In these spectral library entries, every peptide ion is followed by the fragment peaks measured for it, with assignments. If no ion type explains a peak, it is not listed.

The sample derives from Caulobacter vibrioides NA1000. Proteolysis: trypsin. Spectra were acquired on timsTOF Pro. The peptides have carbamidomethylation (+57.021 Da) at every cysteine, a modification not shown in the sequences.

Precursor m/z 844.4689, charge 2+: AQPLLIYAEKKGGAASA
  324.227:4 (int. PLL)
  392.223:2 (b4-H2O)
  410.232:2 (b4)
  495.328:2 (a5)
  505.305:1 (b5-H2O)
  523.321:9 (b5)
  561.306:3 (y7)
  574.308:3 (y12-H2O^2+)
  619.379:1 (b6-NH3)
  636.407:5 (b6)
  808.943:2 (y16^2+)
  818.441:5 (y9)
  889.464:5 (y10)
  1052.537:14 (y11)
  1278.711:4 (y13)
  1312.754:7 (b12)
  1488.839:37 (y15)
  1599.898:5 (y16-NH3)
  1687.940:100 (parent)
Estimated confidence: 99%

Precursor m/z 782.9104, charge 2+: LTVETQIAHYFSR
  409.219:12 (y3)
  443.252:6 (b4)
  447.233:5 (y7^2+)
  526.283:3 (b5-H2O)
  544.300:3 (b5)
  572.280:6 (y4)
  617.306:6 (y10-H2O^2+)
  626.315:9 (y10^2+)
  654.356:11 (b6-H2O)
  675.843:16 (y11^2+)
  709.339:14 (y5)
  717.369:4 (y12-H2O^2+)
  726.380:4 (y12^2+)
  774.409:10 (parent-NH3^2+)
  780.365:14 (y6)
  1021.517:22 (y8)
  1122.568:9 (y9)
  1564.818:100 (parent)
Estimated confidence: 99%

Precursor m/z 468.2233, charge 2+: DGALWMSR
  244.092:5 (b3)
  281.623:3 (y4-NH3^2+)
  346.678:7 (y5^2+)
  357.178:2 (b4)
  382.198:3 (y6^2+)
  393.189:28 (y3)
  562.245:12 (y4-NH3)
  579.271:100 (y4)
  692.353:51 (y5)
  763.391:20 (y6)
Estimated confidence: 98%

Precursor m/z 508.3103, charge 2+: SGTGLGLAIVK
  228.172:8 (y2-H2O)
  246.179:10 (y2)
  285.119:15 (b4-H2O)
  303.130:4 (b4)
  341.218:4 (int. GLGL)
  355.235:11 (int. LGLA)
  357.252:9 (y7^2+)
  359.269:4 (y3)
  398.204:10 (b5-H2O)
  430.307:4 (y4)
  455.226:8 (b6-H2O)
  455.783:9 (y10-H2O^2+)
  473.240:4 (b6)
  499.302:36 (parent-H2O^2+)
  543.383:15 (y5)
  586.322:11 (b7)
  600.408:100 (y6)
  639.344:15 (b8-H2O)
  713.488:25 (y7)
  770.511:47 (y8)
  853.552:8 (y9-H2O)
  871.558:12 (y9)
Estimated confidence: 99%

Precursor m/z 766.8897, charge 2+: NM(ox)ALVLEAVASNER
  262.084:11 (b2)
  316.102:8 (b3-NH3)
  332.165:11 (int. M(ox)AL)
  333.122:100 (b3)
  418.215:18 (a4)
  446.212:28 (b4)
  505.232:26 (y4)
  528.250:18 (b5-NH3)
  545.275:44 (b5)
  576.273:82 (y5)
  630.362:17 (a6)
  658.359:22 (b6)
  675.337:45 (y6)
  746.382:49 (y7)
  758.375:20 (parent-NH3^2+)
  875.424:35 (y8)
  988.509:59 (y9)
  1087.574:19 (y10)
  1200.660:8 (y11)
  1532.767:59 (parent)
Estimated confidence: 99%